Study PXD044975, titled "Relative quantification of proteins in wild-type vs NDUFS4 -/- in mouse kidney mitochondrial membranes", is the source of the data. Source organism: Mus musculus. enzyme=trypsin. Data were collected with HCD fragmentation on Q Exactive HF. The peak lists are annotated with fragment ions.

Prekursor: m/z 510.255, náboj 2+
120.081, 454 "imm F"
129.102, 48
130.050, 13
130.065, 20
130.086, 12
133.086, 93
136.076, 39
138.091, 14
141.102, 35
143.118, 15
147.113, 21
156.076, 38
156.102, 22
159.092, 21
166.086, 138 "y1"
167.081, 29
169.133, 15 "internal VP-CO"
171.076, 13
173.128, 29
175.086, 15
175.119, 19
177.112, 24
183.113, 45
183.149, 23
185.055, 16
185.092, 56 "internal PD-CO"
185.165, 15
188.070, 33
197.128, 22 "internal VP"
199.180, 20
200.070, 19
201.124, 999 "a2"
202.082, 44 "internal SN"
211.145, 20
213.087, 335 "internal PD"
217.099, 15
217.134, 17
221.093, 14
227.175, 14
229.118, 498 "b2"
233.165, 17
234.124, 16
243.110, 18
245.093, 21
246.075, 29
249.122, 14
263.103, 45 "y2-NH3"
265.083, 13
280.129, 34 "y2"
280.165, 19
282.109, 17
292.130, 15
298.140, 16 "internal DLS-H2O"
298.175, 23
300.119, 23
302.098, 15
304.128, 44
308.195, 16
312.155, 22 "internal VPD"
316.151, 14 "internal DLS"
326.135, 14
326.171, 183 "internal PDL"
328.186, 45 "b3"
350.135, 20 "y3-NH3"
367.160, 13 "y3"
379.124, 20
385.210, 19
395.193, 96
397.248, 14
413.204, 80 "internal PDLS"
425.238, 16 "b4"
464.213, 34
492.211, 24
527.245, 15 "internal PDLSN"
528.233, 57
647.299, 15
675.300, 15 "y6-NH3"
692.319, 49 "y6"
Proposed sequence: DLVPDLSNF (0.98)
Calculated monoisotopic mass: 1018.4971 Da
Matched intensity: 70%
Source protein: Succinate dehydrogenase [ubiquinone] iron-sulfur subunit, mitochondrial (Sdhb, Q9CQA3)
Position in protein: 140-148
Termini: one end was not made by the enzyme
Residues whose order the peaks leave open: D1-L2, D5-L6